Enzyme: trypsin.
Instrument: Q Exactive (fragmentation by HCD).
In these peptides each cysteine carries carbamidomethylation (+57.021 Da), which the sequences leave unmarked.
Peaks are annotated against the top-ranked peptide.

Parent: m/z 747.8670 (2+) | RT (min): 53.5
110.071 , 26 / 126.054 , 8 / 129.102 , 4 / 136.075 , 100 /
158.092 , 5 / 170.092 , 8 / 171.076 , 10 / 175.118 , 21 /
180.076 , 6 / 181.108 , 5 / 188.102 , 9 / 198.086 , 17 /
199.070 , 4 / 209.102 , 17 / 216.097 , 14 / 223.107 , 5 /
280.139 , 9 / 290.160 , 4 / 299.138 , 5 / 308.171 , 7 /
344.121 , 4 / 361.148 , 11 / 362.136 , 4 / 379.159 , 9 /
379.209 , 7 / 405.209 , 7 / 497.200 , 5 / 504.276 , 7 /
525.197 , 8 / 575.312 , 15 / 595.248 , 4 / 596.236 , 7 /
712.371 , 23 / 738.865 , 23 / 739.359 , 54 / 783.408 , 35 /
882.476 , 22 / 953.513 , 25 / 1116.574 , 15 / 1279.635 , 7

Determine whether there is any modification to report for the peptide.
No, none.

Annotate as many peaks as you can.
175.118 (y1 +R); 405.209 (y3 +TE); 504.276 (y4 +V); 575.312 (y5 +A); 712.371 (y6 +H); 783.408 (y7 +A); 882.476 (y8 +V); 953.513 (y9 +A); 1116.574 (y10 +Y); 1279.635 (y11 +Y); 216.097 (b2 +QS); 379.159 (b3 +Y); 158.092 (y1-17); 198.086 (b2-18); 199.070 (b2-17); 361.148 (b3-18); 362.136 (b3-17); 525.197 (b4-17); 595.248 (b5-18); 596.236 (b5-17); 188.102 (a2); 738.865 (precursor-18^2); 739.359 (precursor-17^2); 181.108 (int(AH-28)); 209.102 (int(AH)); 280.139 (int(AHA)); 308.171 (int(VAH)); 379.209 (int(AVAH)); 110.071 (imm. H); 136.075 (imm. Y)

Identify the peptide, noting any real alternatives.
QSYYAVAHAVTER
Estimated confidence: confident, 99%

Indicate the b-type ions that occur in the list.
b2 and b3.

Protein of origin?
SWI/SNF-related matrix-associated actin-dependent regulator of chromatin subfamily A member 4 (SMARCA4, P51532), residues 729 to 741.

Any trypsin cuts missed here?
Missed sites: 0.